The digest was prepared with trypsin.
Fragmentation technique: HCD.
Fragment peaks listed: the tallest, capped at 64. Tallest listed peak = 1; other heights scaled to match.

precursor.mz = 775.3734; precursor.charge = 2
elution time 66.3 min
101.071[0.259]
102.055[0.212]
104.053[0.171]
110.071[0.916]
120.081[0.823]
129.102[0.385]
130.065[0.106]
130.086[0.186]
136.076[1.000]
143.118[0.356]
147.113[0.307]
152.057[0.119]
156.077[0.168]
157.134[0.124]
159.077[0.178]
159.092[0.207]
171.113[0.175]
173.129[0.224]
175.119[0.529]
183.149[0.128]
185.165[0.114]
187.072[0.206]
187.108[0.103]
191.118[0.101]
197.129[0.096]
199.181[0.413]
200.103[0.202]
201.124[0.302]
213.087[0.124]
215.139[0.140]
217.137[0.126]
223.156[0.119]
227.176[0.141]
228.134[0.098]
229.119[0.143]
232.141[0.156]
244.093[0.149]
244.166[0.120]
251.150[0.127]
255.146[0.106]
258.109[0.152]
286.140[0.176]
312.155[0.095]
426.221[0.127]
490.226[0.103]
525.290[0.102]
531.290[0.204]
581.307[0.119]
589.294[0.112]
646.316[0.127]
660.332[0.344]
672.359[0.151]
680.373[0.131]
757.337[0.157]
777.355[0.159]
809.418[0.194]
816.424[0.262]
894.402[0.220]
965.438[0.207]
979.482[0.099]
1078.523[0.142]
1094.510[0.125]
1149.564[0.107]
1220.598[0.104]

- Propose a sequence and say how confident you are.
  ETVAALAHHEGMGAR
Match confidence: 90%

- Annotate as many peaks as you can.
  a1 102.055
Imm-M 104.053
Imm-H 110.071
y1 175.119
b2-H2O 213.087
b3-H2O 312.155
y13²⁺ 660.332
y7 757.337
y8 894.402
y9 965.438
y10 1078.523
y11 1149.564
y12 1220.598

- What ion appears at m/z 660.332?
  m/z 660.332 is labelled y13²⁺, which refers to the last 13 residues (VAALAHHEGMGAR), charge 2+.

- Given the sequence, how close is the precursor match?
  The theoretical value, m/z 775.3806, yields a relative error of -9.3 ppm.

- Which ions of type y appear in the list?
  y1, y7, y8, y9, y10, y11, y12 and y13.